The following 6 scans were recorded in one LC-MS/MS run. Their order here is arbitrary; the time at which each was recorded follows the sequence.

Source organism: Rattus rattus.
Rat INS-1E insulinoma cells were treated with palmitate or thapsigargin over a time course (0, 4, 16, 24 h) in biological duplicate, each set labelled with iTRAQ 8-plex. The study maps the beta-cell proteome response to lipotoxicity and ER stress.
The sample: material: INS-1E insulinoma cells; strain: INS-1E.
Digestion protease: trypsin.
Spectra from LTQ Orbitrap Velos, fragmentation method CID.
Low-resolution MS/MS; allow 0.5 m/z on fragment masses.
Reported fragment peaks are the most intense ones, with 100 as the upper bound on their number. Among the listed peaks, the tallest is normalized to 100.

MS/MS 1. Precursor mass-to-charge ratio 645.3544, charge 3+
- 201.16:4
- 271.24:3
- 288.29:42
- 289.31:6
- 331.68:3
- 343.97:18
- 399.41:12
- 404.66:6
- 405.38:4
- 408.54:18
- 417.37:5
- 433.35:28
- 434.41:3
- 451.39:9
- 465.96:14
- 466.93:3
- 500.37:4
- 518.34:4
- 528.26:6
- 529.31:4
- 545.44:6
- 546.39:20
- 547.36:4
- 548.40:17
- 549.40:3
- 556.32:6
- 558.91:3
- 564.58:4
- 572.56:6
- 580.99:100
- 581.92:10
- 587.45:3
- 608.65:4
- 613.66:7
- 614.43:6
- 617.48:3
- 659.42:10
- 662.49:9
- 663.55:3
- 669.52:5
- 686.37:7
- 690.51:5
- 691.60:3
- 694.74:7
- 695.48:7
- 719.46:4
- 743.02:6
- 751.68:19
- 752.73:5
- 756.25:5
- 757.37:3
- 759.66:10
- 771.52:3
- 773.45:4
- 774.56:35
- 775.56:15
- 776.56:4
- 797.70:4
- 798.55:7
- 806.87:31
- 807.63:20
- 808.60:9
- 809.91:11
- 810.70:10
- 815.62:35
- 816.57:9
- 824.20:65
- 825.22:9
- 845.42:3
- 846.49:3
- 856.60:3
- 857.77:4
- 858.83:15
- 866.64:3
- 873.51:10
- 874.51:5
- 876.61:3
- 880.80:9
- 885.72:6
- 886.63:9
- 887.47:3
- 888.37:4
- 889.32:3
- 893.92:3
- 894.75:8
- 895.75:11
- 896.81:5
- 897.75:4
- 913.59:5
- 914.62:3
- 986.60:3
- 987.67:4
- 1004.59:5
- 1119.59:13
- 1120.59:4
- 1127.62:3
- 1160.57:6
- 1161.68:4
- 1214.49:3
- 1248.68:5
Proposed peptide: (+304.21)-QILDTEDELRELR
Assignment confidence: 99%
Annotated peaks: y2-NH3 271.24, y2 288.29, y5^2+ 343.97, y6-H2O^2+ or y3-H2O 399.41, a1 405.38, y6^2+ 408.54, y3 417.37, b1 433.35, b1 M+1 434.41, y7^2+ 465.96, b2 546.39, b2 M+1 547.36, y9^2+ 580.99, b3 659.42, y5-NH3 669.52, y12^2+ 751.68, b10^2+ 759.66, b4 774.56, b4 M+1 775.56, y6 815.62, y6 M+1 816.57, b11^2+ 824.20, b12^2+ 880.80, b6-H2O 986.60, b6 1004.59, b7 1119.59, b7 M+1 1120.59, y9 1160.57, y9 M+1 1161.68, b8 1248.68
tR = 50.6 min

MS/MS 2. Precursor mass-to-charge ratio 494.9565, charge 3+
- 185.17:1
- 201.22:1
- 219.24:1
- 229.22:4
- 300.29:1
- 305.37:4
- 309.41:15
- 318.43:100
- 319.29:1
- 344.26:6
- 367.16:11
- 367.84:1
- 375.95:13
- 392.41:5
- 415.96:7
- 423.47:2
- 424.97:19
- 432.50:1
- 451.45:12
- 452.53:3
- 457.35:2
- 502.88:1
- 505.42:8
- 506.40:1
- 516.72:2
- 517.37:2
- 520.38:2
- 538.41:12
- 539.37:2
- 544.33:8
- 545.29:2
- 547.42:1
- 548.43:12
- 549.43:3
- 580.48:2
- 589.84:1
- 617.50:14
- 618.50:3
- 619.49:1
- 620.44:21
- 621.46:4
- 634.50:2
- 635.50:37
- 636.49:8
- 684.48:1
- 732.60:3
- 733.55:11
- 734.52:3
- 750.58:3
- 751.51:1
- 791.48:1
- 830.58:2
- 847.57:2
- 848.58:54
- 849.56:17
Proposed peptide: (+304.21)-SLDLDPSK(+304.21)
Assignment confidence: 99%
Annotated peaks: y3^2+ 318.43, y4^2+ 375.95, b1 392.41, b5-H2O^2+ 415.96, b5^2+ 424.97, y1 451.45, y1 M+1 452.53, b2 505.42, b2 M+1 506.40, y2-H2O 520.38, y2 538.41, y2 M+1 539.37, y3-H2O 617.50, b3 620.44, b3 M+1 621.46, y3 635.50, y3 M+1 636.49, y4-H2O 732.60, b4 733.55, b4 M+1 734.52, y4 750.58, y4 M+1 751.51, b5 848.58, b5 M+1 849.56
tR = 39.7 min

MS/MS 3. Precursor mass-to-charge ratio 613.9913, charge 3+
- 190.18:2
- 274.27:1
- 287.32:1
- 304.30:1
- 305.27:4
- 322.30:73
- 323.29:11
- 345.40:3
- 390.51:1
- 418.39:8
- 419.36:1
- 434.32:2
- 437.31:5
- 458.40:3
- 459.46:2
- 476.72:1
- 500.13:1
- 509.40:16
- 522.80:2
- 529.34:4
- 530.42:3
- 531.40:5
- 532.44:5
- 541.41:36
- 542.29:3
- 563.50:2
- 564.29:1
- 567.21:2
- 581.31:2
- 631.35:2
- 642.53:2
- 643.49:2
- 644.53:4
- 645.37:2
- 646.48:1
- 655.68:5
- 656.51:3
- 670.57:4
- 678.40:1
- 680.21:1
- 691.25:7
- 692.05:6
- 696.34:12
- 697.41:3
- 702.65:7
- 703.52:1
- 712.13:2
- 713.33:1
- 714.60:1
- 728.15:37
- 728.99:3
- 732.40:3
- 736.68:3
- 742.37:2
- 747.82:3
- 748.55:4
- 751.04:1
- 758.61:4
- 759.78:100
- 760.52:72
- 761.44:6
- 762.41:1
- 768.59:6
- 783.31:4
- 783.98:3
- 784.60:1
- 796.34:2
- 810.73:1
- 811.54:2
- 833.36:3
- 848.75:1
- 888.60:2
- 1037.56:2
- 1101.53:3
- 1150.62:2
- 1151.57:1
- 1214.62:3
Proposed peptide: (+304.21)-LLLDERPM(+15.99)DDFR
Assignment confidence: 99%
Annotated peaks: y2-NH3 305.27, y2 322.30, b1 418.39, b1 M+1 419.36, y3 437.31, b2 531.40, y8^2+ 541.41, b3 644.53, b3 M+1 645.37, b9^2+ 702.65, y11^2+ 712.13, b10^2+ 759.78, y6 796.34
tR = 48.0 min

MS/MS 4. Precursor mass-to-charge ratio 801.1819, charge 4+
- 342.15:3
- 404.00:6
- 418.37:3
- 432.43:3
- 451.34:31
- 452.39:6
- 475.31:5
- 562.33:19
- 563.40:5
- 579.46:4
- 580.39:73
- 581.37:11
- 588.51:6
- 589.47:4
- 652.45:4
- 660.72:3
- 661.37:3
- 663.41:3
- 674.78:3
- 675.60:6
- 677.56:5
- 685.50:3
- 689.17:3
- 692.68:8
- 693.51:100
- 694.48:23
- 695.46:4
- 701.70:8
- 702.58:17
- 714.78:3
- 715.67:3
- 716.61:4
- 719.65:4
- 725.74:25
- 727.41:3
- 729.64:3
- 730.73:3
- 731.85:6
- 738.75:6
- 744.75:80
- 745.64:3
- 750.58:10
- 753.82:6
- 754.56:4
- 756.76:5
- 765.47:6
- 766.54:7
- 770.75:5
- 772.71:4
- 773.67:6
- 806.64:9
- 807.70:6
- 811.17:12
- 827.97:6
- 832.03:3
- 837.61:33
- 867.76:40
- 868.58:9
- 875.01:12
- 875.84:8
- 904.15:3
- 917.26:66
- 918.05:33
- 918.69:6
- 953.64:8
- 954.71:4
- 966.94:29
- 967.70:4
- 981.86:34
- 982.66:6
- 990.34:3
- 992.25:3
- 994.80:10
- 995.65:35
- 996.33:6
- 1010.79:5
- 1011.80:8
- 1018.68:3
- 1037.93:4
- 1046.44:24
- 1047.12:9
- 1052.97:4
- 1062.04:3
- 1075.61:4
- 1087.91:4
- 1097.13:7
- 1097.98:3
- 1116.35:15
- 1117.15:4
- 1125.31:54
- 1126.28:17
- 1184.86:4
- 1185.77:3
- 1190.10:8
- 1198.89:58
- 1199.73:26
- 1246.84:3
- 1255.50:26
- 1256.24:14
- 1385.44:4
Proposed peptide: (+304.21)-SYPVEVFHLEDIVEETGFILEK(+304.21)
Assignment confidence: 99%
Annotated peaks: y1 451.34, y1 M+1 452.39, y2-H2O 562.33, y2 580.39, y2 M+1 581.37, b3 652.45, y3 693.51, y3 M+1 694.48, y4 806.64, b11^2+ 811.17, b12^2+ 867.76, b13^2+ 917.26, y5 953.64, y5 M+1 954.71, b14^2+ 981.86, b15^2+ 1046.44, b17-H2O^2+ 1116.35, b17^2+ 1125.31, b18^2+ 1198.89, b19^2+ 1255.50
tR = 69.6 min

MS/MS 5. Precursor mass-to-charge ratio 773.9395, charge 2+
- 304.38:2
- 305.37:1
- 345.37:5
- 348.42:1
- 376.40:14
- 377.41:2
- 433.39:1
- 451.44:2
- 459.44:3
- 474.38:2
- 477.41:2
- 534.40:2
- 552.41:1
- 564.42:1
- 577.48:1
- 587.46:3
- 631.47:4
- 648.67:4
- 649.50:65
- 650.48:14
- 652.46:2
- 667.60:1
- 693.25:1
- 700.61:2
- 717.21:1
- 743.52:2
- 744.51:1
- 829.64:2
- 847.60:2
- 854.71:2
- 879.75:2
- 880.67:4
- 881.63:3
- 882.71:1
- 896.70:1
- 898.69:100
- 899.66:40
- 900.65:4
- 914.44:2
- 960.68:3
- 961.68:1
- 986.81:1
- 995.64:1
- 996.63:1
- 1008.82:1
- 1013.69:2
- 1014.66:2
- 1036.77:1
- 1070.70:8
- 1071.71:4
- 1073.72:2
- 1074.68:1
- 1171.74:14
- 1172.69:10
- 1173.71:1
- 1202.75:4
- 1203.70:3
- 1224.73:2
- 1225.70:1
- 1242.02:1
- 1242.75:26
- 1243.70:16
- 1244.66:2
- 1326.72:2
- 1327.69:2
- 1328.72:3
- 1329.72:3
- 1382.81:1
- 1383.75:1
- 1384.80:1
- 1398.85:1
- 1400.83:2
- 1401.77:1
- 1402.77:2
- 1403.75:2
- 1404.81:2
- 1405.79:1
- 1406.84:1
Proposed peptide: (+304.21)-ATGDPTLLELGR
Assignment confidence: 99%
Annotated peaks: y3 345.37, b1 376.40, b1 M+1 377.41, b2-H2O 459.44, b2 477.41, b3 534.40, y5 587.46, b4-H2O 631.47, b4 649.50, b4 M+1 650.48, y8-H2O 880.67, y8 898.69, y8 M+1 899.66, b7 960.68, b7 M+1 961.68, y10 1070.70, y10 M+1 1071.71, y11 1171.74, y11 M+1 1172.69, b9 1202.75, b9 M+1 1203.70
tR = 48.6 min

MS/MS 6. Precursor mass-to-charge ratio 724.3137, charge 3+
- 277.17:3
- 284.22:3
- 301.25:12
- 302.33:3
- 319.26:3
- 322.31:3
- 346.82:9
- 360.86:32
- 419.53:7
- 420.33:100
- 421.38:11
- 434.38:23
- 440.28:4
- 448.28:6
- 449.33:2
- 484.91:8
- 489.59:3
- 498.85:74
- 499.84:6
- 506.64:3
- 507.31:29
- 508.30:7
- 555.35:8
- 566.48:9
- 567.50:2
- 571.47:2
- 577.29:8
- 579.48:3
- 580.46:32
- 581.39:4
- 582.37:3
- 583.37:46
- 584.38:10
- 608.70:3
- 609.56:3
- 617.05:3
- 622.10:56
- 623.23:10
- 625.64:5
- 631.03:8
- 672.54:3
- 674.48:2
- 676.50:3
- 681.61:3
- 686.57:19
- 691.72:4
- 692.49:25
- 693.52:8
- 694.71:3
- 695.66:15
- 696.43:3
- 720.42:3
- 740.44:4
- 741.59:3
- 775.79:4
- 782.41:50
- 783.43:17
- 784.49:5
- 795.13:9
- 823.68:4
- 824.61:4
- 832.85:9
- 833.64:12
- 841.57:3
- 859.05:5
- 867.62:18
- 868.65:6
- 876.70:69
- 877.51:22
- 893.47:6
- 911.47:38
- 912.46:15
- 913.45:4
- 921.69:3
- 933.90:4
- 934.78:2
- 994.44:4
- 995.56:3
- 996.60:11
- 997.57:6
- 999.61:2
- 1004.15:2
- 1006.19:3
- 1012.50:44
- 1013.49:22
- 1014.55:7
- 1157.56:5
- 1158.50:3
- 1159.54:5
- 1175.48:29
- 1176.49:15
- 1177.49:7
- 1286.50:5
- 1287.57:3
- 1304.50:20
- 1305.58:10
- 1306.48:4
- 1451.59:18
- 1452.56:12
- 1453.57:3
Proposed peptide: (+304.21)-DYHFEYTEC(+57.02)DSTGSR
Assignment confidence: 99%
Annotated peaks: y3-H2O 301.25, y3 319.26, b3^2+ 360.86, y4 or b1 420.33, b4^2+ 434.38, b5^2+ 498.85, y5 507.31, y5 M+1 508.30, a2 555.35, b6^2+ 580.46, b2 583.37, b2 M+1 584.38, b7-H2O^2+ 622.10, b7^2+ 631.03, b8-H2O^2+ 686.57, a3 692.49, b8^2+ 695.66, b3 720.42, y7 782.41, y7 M+1 783.43, y13^2+ 795.13, b10^2+ 832.85, y14^2+ or b11^2+ 876.70, y8 911.47, y8 M+1 912.46, y9-H2O 994.44, b5 996.60, b5 M+1 997.57, y9 1012.50, y9 M+1 1013.49, y10-H2O 1157.56, b6 1159.54, y10 1175.48, y10 M+1 1176.49, y11 1304.50, y11 M+1 1305.58, y12 1451.59, y12 M+1 1452.56
tR = 37.0 min